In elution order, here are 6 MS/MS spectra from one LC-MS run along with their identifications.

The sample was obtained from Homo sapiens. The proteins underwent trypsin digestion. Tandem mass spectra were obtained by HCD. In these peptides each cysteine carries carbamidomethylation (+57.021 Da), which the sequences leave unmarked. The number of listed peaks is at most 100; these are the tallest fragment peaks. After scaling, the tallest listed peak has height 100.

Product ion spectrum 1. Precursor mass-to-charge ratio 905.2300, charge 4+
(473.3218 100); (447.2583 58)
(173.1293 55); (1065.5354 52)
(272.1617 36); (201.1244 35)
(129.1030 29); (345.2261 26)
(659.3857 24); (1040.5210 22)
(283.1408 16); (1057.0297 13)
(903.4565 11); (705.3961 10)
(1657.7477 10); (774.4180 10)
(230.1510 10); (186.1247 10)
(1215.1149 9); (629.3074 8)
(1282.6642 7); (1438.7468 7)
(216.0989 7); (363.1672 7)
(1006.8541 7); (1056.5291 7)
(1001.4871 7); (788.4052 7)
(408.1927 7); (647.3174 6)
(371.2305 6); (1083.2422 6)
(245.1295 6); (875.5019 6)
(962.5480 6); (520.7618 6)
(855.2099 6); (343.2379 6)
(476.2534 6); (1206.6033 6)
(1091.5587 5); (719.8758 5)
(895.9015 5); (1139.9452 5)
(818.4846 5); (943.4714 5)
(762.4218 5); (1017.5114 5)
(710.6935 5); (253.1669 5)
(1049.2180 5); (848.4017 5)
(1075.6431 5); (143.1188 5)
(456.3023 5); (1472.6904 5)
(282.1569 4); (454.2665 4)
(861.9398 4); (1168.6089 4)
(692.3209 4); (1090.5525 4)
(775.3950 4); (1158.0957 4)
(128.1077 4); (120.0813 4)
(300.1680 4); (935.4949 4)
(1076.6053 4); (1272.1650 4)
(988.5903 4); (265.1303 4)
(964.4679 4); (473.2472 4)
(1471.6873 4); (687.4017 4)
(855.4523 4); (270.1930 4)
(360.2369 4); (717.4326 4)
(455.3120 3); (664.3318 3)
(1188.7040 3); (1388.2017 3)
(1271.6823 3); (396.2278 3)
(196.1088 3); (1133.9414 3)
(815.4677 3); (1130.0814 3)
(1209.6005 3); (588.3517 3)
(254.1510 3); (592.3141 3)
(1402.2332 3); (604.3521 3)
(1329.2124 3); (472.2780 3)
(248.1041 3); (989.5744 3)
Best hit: TVAVTKSQFLIN[Deamidated]GKPFYFHGVNKHEDADIRGK [95%]
Share of listed intensity explained: 65%
Species: Homo sapiens
Neutral mass: 3616.891 Da
Order not shown by the fragments: T1-V2, G13-K14, P15-F16, G20-V21, R30-K32
Interpreted peaks: 473.3218 (y4), 173.1293 (a2), 1065.5354 (y18++), 272.1617 (b3), 201.1244 (b2), 129.1030 (y1-H2O), 659.3857 (y6), 1040.5210 (y9), 1057.0297 (y18-NH3++), 903.4565 (y8), 774.4180 (y7), 230.1510 (internal TK), 186.1247 (y2-H2O), 1282.6642 (y11), 1438.7468 (y13), 216.0989 (internal SQ), 363.1672 (internal SQF), 1006.8541 (y26+++), 1056.5291 (y18-H2O++), 788.4052 (y14++), 408.1927 (internal PFY), 371.2305 (b4), 1083.2422 (y28+++), 245.1295 (internal PF), 962.5480 (b9), 520.7618 (y9++), 343.2379 (a4), 476.2534 (internal SQFL), 1206.6033 (y21-H2O++), 719.8758 (y13++), 1139.9452 (y30+++), 943.4714 (y16++), 710.6935 (y18+++), 454.2665 (b5-H2O), 861.9398 (y15++), 1168.6089 (y10), 692.3209 (internal PFYFH), 1158.0957 (y20++), 120.0813 (immonium F), 1272.1650 (y22++), 687.4017 (b7), 270.1930 (internal IR), 360.2369 (y3), 455.3120 (y4-H2O), 1188.7040 (b11), 815.4677 (b8), 588.3517 (y5), 254.1510 (b3-H2O), 1402.2332 (y24++), 472.2780 (b5)

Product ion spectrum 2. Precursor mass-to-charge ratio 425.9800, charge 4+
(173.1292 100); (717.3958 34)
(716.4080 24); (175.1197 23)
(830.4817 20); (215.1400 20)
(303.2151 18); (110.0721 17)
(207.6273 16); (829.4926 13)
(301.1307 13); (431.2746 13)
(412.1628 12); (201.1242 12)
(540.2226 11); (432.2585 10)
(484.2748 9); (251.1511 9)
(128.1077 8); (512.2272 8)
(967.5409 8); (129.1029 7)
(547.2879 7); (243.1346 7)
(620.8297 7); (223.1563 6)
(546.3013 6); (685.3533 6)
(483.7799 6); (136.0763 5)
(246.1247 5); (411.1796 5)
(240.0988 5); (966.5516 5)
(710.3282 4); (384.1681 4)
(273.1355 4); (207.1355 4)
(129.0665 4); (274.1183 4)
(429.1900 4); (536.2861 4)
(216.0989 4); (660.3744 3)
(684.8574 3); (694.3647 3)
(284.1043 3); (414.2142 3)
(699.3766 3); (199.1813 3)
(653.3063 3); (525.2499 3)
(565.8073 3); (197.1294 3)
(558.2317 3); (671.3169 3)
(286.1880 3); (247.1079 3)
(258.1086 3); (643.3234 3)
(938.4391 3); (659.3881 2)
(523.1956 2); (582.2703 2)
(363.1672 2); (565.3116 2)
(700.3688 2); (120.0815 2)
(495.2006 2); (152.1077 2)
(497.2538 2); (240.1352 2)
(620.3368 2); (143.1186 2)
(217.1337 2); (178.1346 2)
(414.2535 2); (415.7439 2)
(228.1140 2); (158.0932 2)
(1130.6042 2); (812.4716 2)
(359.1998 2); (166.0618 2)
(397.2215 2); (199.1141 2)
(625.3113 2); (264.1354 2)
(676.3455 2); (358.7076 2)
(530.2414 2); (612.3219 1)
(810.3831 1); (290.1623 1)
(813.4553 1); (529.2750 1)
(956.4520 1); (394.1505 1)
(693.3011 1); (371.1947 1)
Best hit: SLLEQYHLGLDQ[Deamidated]KR [99%]
Share of listed intensity explained: 60%
Species: Homo sapiens
Neutral mass: 1699.891 Da
Order not shown by the fragments: S1-L2, E4-Q5
Interpreted peaks: 173.1292 (a2), 717.3958 (y6), 175.1197 (y1), 830.4817 (y7), 215.1400 (internal LE-CO), 303.2151 (y2), 110.0721 (immonium H), 301.1307 (internal YH), 201.1242 (b2), 432.2585 (y3), 484.2748 (y8++), 251.1511 (internal HL), 967.5409 (y8), 547.2879 (y4), 243.1346 (internal LE), 620.8297 (y10-H2O++), 223.1563 (internal HL-CO), 685.3533 (y11-H2O++), 136.0763 (immonium Y), 240.0988 (internal EQ-H2O), 273.1355 (internal YH-CO), 429.1900 (internal QYH), 660.3744 (y5), 694.3647 (y11++), 414.2142 (internal YHL), 699.3766 (y6-H2O), 565.8073 (y9++), 558.2317 (internal EQYH), 286.1880 (y2-NH3), 258.1086 (internal EQ), 700.3688 (y6-NH3), 415.7439 (y7++), 158.0932 (y1-NH3), 1130.6042 (y9), 812.4716 (y7-H2O), 359.1998 (y6++), 813.4553 (y7-NH3), 529.2750 (y4-H2O), 371.1947 (internal LEQ)

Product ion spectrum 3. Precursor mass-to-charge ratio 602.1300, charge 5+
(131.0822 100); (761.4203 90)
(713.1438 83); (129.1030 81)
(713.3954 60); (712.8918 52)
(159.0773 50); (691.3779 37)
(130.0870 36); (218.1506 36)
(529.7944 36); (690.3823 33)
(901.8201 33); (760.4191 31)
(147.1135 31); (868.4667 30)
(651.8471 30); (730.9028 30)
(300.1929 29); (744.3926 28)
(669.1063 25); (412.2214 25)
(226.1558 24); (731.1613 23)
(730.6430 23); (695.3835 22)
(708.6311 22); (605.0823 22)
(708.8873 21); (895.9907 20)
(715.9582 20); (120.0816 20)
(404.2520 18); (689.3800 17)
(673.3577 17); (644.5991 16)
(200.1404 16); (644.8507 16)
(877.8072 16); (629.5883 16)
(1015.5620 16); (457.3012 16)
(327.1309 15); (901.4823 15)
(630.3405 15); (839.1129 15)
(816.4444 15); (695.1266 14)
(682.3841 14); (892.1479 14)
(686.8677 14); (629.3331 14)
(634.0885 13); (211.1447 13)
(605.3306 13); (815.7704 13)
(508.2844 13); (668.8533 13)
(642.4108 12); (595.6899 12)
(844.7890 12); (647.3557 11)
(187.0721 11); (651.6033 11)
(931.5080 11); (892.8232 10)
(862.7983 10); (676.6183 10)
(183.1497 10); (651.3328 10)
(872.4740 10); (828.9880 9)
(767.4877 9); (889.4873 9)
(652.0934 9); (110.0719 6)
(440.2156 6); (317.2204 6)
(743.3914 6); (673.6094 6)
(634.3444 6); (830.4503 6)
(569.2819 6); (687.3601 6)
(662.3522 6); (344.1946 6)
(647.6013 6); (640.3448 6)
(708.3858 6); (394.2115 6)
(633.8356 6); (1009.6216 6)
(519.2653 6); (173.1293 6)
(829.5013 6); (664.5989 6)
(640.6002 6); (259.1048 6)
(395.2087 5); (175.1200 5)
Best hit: SAAFLLRERYWKIANETRYPHSVAK [90%]
Share of listed intensity explained: 32%
Species: Homo sapiens
Neutral mass: 3005.614 Da
Order not shown by the fragments: S1-A2, A3-K12, I13-A14, N15-E16, T17-H21
Interpreted peaks: 131.0822 (a2), 761.4203 (b12++), 129.1030 (y1-H2O), 159.0773 (b2), 130.0870 (y1-NH3), 218.1506 (y2), 529.7944 (y9++), 147.1135 (y1), 868.4667 (b21+++), 300.1929 (y3-NH3), 120.0816 (immonium F), 404.2520 (y4), 200.1404 (y2-H2O), 651.3328 (y11++), 110.0719 (immonium H), 317.2204 (y3), 743.3914 (y13++), 634.3444 (internal RYWK), 395.2087 (internal HSVA)

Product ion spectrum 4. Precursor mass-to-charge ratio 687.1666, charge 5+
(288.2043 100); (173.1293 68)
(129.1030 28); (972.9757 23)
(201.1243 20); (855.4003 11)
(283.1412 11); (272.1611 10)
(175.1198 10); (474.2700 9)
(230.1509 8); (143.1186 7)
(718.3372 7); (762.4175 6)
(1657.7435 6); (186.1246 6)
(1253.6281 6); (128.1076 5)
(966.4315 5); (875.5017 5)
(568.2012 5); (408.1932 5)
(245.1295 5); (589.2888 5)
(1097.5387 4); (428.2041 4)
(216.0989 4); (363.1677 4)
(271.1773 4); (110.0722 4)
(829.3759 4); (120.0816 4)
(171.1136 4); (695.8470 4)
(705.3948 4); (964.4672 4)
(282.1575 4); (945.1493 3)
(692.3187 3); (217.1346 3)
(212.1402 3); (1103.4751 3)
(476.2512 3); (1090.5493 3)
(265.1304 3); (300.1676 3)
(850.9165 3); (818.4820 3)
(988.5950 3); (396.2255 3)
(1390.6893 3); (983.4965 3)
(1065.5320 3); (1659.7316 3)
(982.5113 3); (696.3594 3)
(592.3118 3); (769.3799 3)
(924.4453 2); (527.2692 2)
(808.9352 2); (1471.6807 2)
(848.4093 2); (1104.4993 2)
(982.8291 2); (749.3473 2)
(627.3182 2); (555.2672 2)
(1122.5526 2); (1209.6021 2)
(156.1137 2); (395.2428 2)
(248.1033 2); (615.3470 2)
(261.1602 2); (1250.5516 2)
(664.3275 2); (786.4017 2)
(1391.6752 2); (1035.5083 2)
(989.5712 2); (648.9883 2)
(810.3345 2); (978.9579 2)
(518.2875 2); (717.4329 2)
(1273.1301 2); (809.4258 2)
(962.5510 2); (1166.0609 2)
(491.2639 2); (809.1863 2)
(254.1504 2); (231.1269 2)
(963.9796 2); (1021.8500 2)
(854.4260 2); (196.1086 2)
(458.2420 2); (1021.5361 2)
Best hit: TVAVTKSQFLINGKPFYFHGVNKHEDADIR [99%]
Share of listed intensity explained: 68%
Species: Homo sapiens
Neutral mass: 3430.797 Da
Order not shown by the fragments: T1-V2, V4-L10, G13-K14, G20-V21, E25-D26, A27-D28
Interpreted peaks: 288.2043 (y2), 173.1293 (a2), 972.9757 (y16++), 201.1243 (b2), 855.4003 (y7), 272.1611 (b3), 175.1198 (y1), 474.2700 (y4), 230.1509 (internal TK), 143.1186 (internal VA-CO), 718.3372 (y6), 186.1246 (internal GK), 1253.6281 (y11), 408.1932 (internal PFY), 245.1295 (internal PF), 1097.5387 (y9), 428.2041 (y7++), 216.0989 (internal SQ), 363.1677 (internal SQF), 271.1773 (y2-NH3), 110.0722 (immonium H), 120.0816 (immonium F), 171.1136 (internal VA), 695.8470 (y12++), 964.4672 (y16-NH3++), 692.3187 (internal PFYFH), 217.1346 (internal PF-CO), 212.1402 (internal TK-H2O), 476.2512 (internal SQFL), 300.1676 (internal NGK), 850.9165 (y14++), 1390.6893 (y12), 983.4965 (y8), 1065.5320 (y18++), 769.3799 (y13++), 924.4453 (y15++), 749.3473 (internal PFYFHG), 627.3182 (y11++), 1122.5526 (y19++), 261.1602 (internal FL), 786.4017 (y20+++), 648.9883 (y16+++), 491.2639 (internal KSQF), 254.1504 (b3-H2O), 963.9796 (y16-H2O++)

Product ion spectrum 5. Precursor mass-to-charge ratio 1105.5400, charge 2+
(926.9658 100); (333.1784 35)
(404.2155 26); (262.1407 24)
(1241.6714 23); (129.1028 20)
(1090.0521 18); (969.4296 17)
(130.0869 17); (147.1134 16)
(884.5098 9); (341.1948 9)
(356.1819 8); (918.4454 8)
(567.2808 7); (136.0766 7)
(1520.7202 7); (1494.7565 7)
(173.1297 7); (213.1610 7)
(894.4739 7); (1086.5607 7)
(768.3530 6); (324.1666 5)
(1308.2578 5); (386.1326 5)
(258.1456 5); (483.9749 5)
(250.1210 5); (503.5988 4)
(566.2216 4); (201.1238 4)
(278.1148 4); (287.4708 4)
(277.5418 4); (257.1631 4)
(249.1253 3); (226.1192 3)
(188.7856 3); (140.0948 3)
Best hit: [Acetyl]-SLDPSRPVTFVSNSNYAADK [90%]
Share of listed intensity explained: 70%
Species: Homo sapiens
Neutral mass: 2209.065 Da
Order not shown by the fragments: S1-D3, P4-V8, T9-V11, S12-N13, S14-N15
Interpreted peaks: 926.9658 (y17++), 333.1784 (y3), 404.2155 (y4), 262.1407 (y2), 129.1028 (y1-H2O), 969.4296 (y9), 130.0869 (y1-NH3), 147.1134 (y1), 341.1948 (internal PSR), 918.4454 (y17-NH3++), 567.2808 (y5), 136.0766 (immonium Y), 173.1297 (internal VT-CO), 894.4739 (b8), 768.3530 (y7), 250.1210 (internal NY-CO), 201.1238 (internal VT), 278.1148 (internal NY), 249.1253 (internal TF)

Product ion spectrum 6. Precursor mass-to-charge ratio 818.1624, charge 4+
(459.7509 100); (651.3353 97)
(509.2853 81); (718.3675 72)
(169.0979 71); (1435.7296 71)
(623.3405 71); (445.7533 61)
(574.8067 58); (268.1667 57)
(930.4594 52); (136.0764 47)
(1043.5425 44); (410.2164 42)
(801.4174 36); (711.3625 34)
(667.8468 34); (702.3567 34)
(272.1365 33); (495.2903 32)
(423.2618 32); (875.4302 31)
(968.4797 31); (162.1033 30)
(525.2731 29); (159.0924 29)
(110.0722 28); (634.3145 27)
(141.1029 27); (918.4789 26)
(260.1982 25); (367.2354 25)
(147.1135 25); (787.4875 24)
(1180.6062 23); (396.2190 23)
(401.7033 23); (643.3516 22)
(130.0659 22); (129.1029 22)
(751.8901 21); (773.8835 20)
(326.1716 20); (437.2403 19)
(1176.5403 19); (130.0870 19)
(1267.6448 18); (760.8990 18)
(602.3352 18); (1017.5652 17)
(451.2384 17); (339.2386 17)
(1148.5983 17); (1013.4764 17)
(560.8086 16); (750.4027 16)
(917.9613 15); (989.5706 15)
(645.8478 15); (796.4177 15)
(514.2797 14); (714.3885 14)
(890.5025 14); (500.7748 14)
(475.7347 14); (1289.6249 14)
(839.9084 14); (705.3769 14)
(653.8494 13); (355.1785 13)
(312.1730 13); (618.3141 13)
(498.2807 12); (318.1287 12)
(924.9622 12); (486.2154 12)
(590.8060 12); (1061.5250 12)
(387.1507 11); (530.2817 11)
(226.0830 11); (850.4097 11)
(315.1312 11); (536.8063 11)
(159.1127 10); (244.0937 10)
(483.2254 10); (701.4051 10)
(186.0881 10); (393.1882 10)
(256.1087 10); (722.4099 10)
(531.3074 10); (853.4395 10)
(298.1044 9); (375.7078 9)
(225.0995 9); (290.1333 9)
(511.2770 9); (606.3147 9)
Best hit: RDKNHPAVVMWSVANEPASHLESAGYYLK [99%]
Share of listed intensity explained: 73%
Species: Homo sapiens
Neutral mass: 3268.620 Da
Order not shown by the fragments: R1-D2, K3-N4, P6-A7, P17-A18, G25-Y26
Interpreted peaks: 459.7509 (b8++), 651.3353 (b5), 509.2853 (b9++), 718.3675 (y13++), 169.0979 (internal PA), 1435.7296 (y13), 623.3405 (a5), 574.8067 (b10++), 268.1667 (internal PAV), 930.4594 (y8), 136.0764 (immonium Y), 1043.5425 (y9), 410.2164 (b7++), 801.4174 (y7), 711.3625 (b12++), 667.8468 (b11++), 702.3567 (b12-H2O++), 272.1365 (b2), 423.2618 (y3), 875.4302 (y16++), 968.4797 (y18++), 159.0924 (immonium W), 110.0722 (immonium H), 141.1029 (internal PA-CO), 260.1982 (y2), 367.2354 (internal PAVV), 147.1135 (y1), 1180.6062 (y10), 401.7033 (b7-NH3++), 643.3516 (y5), 129.1029 (y1-H2O), 751.8901 (b13-H2O++), 773.8835 (y14-H2O++), 326.1716 (b5++), 130.0870 (y1-NH3), 1267.6448 (y11), 760.8990 (b13++), 1017.5652 (b9), 451.2384 (b8-NH3++), 1148.5983 (b10), 917.9613 (b16++), 989.5706 (a9), 796.4177 (b14++), 514.2797 (b4), 714.3885 (y6), 500.7748 (b9-NH3++), 839.9084 (y15++), 498.2807 (internal PAVVM), 318.1287 (internal MW), 924.9622 (y17++), 590.8060 (y10++), 1061.5250 (y19++), 226.0830 (internal NE-H2O), 315.1312 (internal ANE), 244.0937 (internal NE), 186.0881 (internal AN), 393.1882 (internal PASH), 853.4395 (b15++), 225.0995 (internal SH), 290.1333 (internal MW-CO)